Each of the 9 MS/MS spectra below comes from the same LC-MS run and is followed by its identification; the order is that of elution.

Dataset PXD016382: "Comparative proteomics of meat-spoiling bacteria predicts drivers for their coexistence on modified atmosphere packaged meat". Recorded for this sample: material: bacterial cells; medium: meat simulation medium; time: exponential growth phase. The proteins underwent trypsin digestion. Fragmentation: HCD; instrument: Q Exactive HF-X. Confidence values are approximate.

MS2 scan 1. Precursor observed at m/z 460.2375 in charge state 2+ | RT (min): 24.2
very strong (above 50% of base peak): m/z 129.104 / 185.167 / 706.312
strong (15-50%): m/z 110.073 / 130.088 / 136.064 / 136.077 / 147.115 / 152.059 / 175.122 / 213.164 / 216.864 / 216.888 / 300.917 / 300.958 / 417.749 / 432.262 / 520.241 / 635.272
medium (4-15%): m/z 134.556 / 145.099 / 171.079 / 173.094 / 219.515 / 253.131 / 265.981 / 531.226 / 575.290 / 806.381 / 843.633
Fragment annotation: y1 +R = 175.122, y4 +ESE = 520.241, y5 +D = 635.272, y6 +A = 706.312, b2 +IV = 213.164, a2 = 185.167
Peptide candidates:
- IVADESER selected as M+1 (confident, 98%)
Modified residues: none
Elemental formula: C37H63N11O16

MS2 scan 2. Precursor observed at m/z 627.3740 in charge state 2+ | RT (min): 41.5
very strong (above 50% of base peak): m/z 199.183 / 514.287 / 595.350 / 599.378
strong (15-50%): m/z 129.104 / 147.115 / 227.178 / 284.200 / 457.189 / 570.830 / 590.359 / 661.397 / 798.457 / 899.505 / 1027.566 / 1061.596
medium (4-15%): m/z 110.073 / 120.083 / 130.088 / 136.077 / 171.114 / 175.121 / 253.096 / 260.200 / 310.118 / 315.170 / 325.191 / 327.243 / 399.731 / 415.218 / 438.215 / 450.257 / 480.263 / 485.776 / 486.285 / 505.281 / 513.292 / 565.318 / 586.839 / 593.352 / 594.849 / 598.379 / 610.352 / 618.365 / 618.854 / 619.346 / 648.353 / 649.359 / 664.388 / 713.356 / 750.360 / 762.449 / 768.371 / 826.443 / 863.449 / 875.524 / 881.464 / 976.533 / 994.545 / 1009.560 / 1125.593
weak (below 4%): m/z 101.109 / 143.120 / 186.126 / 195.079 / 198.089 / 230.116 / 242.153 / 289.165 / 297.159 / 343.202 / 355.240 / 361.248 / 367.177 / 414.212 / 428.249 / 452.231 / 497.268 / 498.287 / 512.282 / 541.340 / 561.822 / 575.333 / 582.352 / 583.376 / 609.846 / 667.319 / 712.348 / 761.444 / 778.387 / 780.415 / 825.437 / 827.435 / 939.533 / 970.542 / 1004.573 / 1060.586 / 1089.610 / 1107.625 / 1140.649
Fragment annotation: y1 +K = 147.115, y2 +I = 260.200, y3 +T = 361.248, y6 +GTA = 590.359, y7 +A = 661.397, y8 +H = 798.457, y8^2 = 399.731, y9 +T = 899.505, y9^2 = 450.257, y10 +A = 970.542, y10^2 = 485.776, y11 +G = 1027.566, y11^2 = 514.287, y12 +I = 1140.649, y12^2 = 570.830, b2 +II = 227.178, b3 +G = 284.200, b4 +A = 355.240, b6 +TH = 593.352, b7 +A = 664.388, b11 = 994.545, b12 +I = 1107.625, y1-H2O = 129.104, y1-NH3 = 130.088, y11-H2O = 1009.560, y11-H2O^2 = 505.281, y12-H2O^2 = 561.822, b6-H2O = 575.333, b11-H2O = 976.533, b12-H2O = 1089.610, a2 = 199.183, a4 = 327.243, precursor-H2O^2 = 618.365, precursor-NH3^2 = 618.854, int(IG-CO) = 143.120, int(IG) = 171.114, int(GAT) = 230.116, int(IGA) = 242.153, int(IGAT) = 343.202, int(GATH) = 367.177, K immonium = 101.109, H immonium = 110.073
Peptide candidates:
- IIGATHAGTATIK (confident, 99%)
Modified residues: none
Elemental formula: C55H96N16O17
From protein: FAD-dependent oxidoreductase (KII88_06195, A0AB35G018)
Species: Leuconostoc gelidum
Specificity: one end was not made by the enzyme

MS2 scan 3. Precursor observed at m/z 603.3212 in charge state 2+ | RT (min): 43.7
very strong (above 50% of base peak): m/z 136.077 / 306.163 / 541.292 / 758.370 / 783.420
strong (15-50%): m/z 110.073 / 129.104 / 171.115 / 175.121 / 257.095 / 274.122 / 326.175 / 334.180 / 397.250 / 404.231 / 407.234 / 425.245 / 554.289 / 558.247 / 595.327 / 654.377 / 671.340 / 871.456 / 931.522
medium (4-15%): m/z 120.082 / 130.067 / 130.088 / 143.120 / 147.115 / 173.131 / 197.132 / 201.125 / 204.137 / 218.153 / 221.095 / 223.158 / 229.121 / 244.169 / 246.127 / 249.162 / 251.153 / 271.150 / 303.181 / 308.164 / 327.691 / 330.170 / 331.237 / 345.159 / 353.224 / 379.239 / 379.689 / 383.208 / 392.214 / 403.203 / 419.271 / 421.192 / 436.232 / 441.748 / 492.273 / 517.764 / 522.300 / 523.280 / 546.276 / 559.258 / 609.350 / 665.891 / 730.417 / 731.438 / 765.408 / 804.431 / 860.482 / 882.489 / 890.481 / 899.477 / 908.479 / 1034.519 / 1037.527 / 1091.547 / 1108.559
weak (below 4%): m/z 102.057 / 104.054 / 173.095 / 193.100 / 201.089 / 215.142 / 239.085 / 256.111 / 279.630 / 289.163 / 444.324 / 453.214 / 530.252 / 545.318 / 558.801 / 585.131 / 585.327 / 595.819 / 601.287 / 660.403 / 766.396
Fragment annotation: y1 +R = 175.121, y2 +M = 306.163, y3 +D = 421.192, y4 +H = 558.247, y5 +I = 671.340, y6 +S = 758.370, y6^2 = 379.689, y7 +I = 871.456, y7^2 = 436.232, y8 +Y = 1034.519, y8^2 = 517.764, y9 +G = 1091.547, y9^2 = 546.276, b2 +LG = 171.115, b3 +Y = 334.180, b8 = 899.477, a2 = 143.120, int(SIHD) = 453.214, M immonium = 104.054, H immonium = 110.073, Y immonium = 136.077
Peptide candidates:
- LGYISIHDMR selected as M+1 (confident, 99%)
Modified residues: none
Elemental formula: C53H85N15O15S

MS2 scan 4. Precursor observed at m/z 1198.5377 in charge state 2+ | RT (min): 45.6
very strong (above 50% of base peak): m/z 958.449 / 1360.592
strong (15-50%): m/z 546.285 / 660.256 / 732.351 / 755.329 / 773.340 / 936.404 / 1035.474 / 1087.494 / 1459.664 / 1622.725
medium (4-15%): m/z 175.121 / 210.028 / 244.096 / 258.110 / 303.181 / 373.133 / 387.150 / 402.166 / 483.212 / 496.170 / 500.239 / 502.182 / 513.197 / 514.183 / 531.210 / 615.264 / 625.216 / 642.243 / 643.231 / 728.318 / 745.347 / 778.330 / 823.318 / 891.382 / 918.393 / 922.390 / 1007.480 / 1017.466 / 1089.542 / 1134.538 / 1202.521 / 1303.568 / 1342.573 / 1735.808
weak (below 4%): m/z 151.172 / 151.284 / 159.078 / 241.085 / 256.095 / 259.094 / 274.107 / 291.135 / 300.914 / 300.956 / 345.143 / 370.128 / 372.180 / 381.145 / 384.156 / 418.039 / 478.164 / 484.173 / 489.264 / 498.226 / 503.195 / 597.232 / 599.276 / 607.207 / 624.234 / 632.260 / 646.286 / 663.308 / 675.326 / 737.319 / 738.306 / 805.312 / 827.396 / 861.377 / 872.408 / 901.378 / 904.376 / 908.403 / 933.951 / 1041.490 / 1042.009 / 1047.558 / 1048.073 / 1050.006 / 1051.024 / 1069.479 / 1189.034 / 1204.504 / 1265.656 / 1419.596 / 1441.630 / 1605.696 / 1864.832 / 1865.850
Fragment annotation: y1 +R = 175.121, y2 +Q = 303.181, y3 +W = 489.264, y4 +G = 546.285, y5 +E = 675.326, y6 +G = 732.351, y8 +PE = 958.449, y9 +E = 1087.494, y10 +D = 1202.521, y11 +T = 1303.568, y12 +G = 1360.592, y13 +V = 1459.664, y14 +Y = 1622.725, y15 +I = 1735.808, b2 +GT = 159.078, b3 +D = 274.107, b4 +Q = 402.166, b5 +E = 531.210, b6 +E = 660.256, b7 +I = 773.340, b8 +Y = 936.404, b9 +V = 1035.474, y9-H2O = 1069.479, y12-H2O = 1342.573, y14-NH3 = 1605.696, b3-H2O = 256.095, b4-H2O = 384.156, b5-H2O = 513.197, b5-NH3 = 514.183, b6-H2O = 642.243, b6-NH3 = 643.231, b7-H2O = 755.329, b8-H2O = 918.393, b9-H2O = 1017.466, b13-H2O = 1419.596, a6 = 632.260, a7 = 745.347, a8 = 908.403, a9 = 1007.480, precursor-H2O^2 = 1189.034, int(EE-H2O) = 241.085, int(DQ) = 244.096, int(QE) = 258.110, int(EE) = 259.094, int(TDQ) = 345.143, int(EEI) = 372.180, int(QEEI) = 500.239, int(DQEE) = 502.182
Peptide candidates:
- GTDQEEIYVGTDEPEGEGWQR selected as M+1 (confident, 99%)
Modified residues: none
Elemental formula: C101H147N27O41

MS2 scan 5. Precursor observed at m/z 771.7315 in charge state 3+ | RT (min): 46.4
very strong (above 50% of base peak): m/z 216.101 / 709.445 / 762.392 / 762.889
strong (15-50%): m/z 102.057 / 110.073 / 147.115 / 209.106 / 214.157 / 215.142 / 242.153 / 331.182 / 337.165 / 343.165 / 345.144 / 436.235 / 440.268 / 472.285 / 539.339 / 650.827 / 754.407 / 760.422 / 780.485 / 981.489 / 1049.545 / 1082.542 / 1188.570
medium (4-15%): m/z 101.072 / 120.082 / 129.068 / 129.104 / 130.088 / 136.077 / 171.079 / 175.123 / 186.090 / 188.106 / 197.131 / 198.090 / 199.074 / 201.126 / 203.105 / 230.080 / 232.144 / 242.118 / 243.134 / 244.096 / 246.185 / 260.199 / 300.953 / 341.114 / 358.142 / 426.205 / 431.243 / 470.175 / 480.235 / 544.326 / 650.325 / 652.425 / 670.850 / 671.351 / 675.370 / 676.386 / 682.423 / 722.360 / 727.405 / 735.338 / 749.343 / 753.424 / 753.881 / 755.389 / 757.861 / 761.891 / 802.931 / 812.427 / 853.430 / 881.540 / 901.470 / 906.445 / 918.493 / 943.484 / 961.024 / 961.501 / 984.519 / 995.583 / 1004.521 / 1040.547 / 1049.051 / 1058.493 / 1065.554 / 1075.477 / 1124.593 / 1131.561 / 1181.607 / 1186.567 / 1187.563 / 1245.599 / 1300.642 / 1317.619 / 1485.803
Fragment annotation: y1 +K = 147.115, y2 +V = 246.185, y4 +GH = 440.268, y5 +V = 539.339, y6 +L = 652.425, y7 +G = 709.445, y8 +A = 780.485, y9 +T = 881.540, y10 +N = 995.583, y15^2 = 802.931, y18^2 +SLY = 984.519, y19^2 +E = 1049.051, b2 +TN = 216.101, b3 +E = 345.144, b9 = 1075.477, b10 +I = 1188.570, b11 +E = 1317.619, y1-H2O = 129.104, y1-NH3 = 130.088, y13-NH3^2 = 675.370, y19-NH3^2 = 1040.547, b2-H2O = 198.090, b2-NH3 = 199.074, b13-H2O^2 = 757.861, a2 = 188.106, int(AGL) = 242.153, E immonium = 102.057, H immonium = 110.073, Y immonium = 136.077, y19^2 iso1 = 1049.545
Peptide candidates:
- TNESLYHTEIENTAGLVGHVK selected as M+1 (confident, 99%)
Modified residues: none
Elemental formula: C100H158N28O35
From protein: OsmC family protein (KII88_00260, A0AB35FW16)
Species: Leuconostoc gelidum

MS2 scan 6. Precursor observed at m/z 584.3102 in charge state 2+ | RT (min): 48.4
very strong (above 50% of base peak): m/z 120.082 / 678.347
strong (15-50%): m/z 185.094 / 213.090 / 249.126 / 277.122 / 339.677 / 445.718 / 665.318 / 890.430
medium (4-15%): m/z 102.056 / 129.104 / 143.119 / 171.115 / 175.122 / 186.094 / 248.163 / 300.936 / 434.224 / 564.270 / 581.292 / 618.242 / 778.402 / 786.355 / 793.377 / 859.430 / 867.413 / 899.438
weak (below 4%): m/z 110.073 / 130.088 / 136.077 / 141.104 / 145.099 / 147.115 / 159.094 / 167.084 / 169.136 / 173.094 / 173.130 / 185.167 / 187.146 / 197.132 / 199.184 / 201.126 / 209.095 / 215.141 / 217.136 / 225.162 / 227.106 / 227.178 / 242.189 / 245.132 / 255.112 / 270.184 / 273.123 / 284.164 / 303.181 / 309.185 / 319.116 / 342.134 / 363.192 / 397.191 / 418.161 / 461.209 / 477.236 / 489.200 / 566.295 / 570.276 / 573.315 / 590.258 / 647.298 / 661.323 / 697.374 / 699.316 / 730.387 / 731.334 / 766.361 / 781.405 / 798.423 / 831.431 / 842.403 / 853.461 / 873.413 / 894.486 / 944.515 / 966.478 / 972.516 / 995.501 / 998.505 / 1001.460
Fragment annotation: y1 +K = 147.115, y2 +T = 248.163, y3 +D = 363.192, y4 +N = 477.236, y5 +S = 564.270, y6 +T = 665.318, y7 +I = 778.402, b2 +FE = 277.122, y1-H2O = 129.104, y1-NH3 = 130.088, a2 = 249.126, int(TSND) = 418.161, E immonium = 102.056, F immonium = 120.082
Peptide candidates:
- FEIITSNDTK (probable, 90%)
Modified residues: none
Elemental formula: C51H82N12O19
Specificity: one end was not made by the enzyme

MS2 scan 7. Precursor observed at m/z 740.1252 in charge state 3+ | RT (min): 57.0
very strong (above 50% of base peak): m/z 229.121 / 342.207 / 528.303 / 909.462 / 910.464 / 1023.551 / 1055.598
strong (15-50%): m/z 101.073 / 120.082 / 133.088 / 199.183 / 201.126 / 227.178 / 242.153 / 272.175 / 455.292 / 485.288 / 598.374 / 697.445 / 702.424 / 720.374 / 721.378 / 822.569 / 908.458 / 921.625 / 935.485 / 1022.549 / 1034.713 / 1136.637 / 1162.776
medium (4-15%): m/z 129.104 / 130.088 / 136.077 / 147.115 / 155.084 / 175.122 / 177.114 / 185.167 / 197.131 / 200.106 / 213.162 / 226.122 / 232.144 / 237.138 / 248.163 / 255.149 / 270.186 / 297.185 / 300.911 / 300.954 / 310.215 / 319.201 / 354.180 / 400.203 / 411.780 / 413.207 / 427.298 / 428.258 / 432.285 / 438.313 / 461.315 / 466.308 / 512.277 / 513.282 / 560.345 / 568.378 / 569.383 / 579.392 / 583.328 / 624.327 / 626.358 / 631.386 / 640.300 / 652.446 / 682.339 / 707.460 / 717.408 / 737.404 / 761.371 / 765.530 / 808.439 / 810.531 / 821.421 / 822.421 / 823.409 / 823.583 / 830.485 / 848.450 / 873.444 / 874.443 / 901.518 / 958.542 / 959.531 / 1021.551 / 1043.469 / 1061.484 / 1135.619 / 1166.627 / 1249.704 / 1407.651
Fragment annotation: y1 +K = 147.115, y2 +T = 248.163, y3 +A = 319.201, y4 +L = 432.285, y5 +Q = 560.345, y6 +A = 631.386, y7 +A = 702.424, y8 +Q = 830.485, y9 +A = 901.518, y10 +G = 958.542, y11 +P = 1055.598, y11^2 = 528.303, b6 = 652.446, b7 +I = 765.530, b8^2 +G = 411.780, b9 +V = 921.625, b9^2 = 461.315, b10 +I = 1034.713, b11 +Q = 1162.776, y1-H2O = 129.104, y1-NH3 = 130.088, y12-NH3 = 1166.627, y12-H2O^2 = 583.328, b4-H2O = 438.313, int(PGA) = 226.122, int(VIG) = 270.186, int(IPV) = 310.215, int(QPGA) = 354.180, int(PVIGV) = 466.308, int(PVIGVI) = 579.392, Q immonium = 101.073
Peptide candidates:
- KLTIPVIGVIQPGAQAAQLATK selected as M+1 (confident, 99%)
Modified residues: none
Elemental formula: C101H177N27O28

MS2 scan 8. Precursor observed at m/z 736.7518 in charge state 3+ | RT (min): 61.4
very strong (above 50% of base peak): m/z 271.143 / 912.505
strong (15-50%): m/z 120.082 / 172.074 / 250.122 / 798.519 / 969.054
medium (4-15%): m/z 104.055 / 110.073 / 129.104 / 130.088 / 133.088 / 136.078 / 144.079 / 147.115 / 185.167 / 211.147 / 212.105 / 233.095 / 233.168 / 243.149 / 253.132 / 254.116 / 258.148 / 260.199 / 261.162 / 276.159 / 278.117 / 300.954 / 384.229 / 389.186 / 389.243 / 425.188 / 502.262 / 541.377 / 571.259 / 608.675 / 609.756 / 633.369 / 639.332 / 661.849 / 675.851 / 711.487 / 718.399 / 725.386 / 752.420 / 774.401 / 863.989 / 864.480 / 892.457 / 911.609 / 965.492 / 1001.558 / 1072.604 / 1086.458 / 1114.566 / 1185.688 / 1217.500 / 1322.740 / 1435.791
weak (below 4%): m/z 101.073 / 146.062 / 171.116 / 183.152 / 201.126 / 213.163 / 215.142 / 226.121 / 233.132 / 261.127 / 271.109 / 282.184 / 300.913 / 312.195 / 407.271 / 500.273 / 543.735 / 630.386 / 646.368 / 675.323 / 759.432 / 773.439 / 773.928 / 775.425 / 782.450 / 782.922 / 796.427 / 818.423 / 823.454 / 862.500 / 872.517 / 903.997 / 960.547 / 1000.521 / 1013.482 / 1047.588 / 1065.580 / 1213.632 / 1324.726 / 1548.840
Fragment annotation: y1 +K = 147.115, y2 +E = 276.159, y3 +I = 389.243, y5 +QI = 630.386, y6 +E = 759.432, y7 +L = 872.517, y8 +E = 1001.558, y9 +A = 1072.604, y10 +L = 1185.688, y11 +H = 1322.740, y13^2 +QL = 782.450, y14^2 +Y = 863.989, y15^2 +P = 912.505, y16^2 +L = 969.054, y16^3 = 646.368, b2 +NG = 172.074, b3 +V = 271.143, b4 +L = 384.229, y1-H2O = 129.104, y1-NH3 = 130.088, y2-H2O = 258.148, y13-H2O^2 = 773.439, y13-NH3^2 = 773.928, y15-NH3^2 = 903.997, y16-NH3^2 = 960.547, b3-H2O = 253.132, b3-NH3 = 254.116, a2 = 144.079, a3 = 243.149, int(LP-CO) = 183.152, int(VL-CO) = 185.167, int(LP) = 211.147, int(VL) = 213.163, int(PY-CO) = 233.132, int(PY) = 261.127, int(PYQ) = 389.186, int(PYQLH) = 639.332, int(PYQLHL) = 752.420, Q immonium = 101.073, H immonium = 110.073, Y immonium = 136.078
Peptide candidates:
- NGVLPYQLHLAELEQIIEK selected as M+1 (confident, 99%)
Modified residues: none
Elemental formula: C101H163N25O30
From protein: CRISPR-associated endonuclease Cas9 (cas9, A0A9Q3SXR2)
Species: Leuconostoc gasicomitatum

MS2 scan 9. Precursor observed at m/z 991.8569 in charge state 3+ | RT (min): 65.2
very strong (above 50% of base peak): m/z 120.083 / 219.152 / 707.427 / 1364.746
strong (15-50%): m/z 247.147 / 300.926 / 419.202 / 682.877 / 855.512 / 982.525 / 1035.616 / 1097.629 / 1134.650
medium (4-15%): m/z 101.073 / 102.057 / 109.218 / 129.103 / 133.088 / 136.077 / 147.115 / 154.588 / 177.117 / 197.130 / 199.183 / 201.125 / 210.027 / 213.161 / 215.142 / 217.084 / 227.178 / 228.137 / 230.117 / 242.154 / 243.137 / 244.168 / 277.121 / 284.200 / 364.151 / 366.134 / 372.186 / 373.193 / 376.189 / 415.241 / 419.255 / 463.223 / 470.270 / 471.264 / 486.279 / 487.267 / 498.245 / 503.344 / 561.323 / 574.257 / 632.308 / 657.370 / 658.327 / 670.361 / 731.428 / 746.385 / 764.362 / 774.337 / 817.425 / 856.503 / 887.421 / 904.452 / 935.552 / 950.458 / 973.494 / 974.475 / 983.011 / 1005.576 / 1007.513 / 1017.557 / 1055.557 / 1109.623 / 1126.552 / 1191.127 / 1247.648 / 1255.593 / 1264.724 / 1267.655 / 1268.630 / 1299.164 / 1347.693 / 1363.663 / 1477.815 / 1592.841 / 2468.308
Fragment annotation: y1 +K = 147.115, y6 = 707.427, y9 +ANI = 1005.576, y11 +DF = 1267.655, y12 +P = 1364.746, y12^2 = 682.877, y13 +L = 1477.815, y18^2 = 1055.557, y21^2 +LSA = 1191.127, y23^2 +SE = 1299.164, y24^2 +E = 1363.663, b2 +VF = 247.147, b3 +E = 376.189, b4 +S = 463.223, y1-H2O = 129.103, y12-NH3 = 1347.693, y17-NH3^2 = 973.494, b5-H2O = 574.257, a2 = 219.152, int(PV) = 197.130, int(LS) = 201.125, int(EL-CO) = 215.142, int(ES) = 217.084, int(LN) = 228.137, int(EL) = 243.137, int(FE) = 277.121, int(FES) = 364.151, int(PDFANI) = 658.327, E immonium = 102.057, F immonium = 120.083
Peptide candidates:
- VFESELSAFEELNLPDFANIPVNHIK selected as M+1 (probable, 90%)
Modified residues: none
Elemental formula: C137H206N32O42
From protein: ADP-ribosylglycohydrolase family protein (KII88_09445, A0AB35G1U8)
Species: Leuconostoc gelidum